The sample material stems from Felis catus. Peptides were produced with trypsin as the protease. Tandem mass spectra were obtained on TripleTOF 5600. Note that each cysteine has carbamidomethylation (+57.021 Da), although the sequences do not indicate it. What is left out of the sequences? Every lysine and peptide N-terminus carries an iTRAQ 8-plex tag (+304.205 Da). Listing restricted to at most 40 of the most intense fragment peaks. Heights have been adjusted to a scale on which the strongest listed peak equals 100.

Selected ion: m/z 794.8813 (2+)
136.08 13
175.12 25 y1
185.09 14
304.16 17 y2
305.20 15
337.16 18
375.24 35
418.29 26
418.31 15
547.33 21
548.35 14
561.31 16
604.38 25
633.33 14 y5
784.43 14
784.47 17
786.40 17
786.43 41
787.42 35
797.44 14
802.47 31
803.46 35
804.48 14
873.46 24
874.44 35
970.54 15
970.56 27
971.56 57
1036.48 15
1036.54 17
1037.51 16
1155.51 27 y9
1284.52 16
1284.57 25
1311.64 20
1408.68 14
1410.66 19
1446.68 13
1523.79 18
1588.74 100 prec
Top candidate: EMFEDTVEER - good, 90%
PTMs: only the fixed ones | Formula: C60[13C]7H105N16[15N]O25S | Monoisotopic mass: 1587.7393 Da | Share of listed intensity explained: 19% | Bond coverage: 4 of 9 | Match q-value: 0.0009 | Protein: Histone-binding protein RBBP4-like N-terminal domain-containing protein (RBBP7, A0ABI7W225) | Protein positions: 5-14 | Precursor neutral mass: 1587.748 Da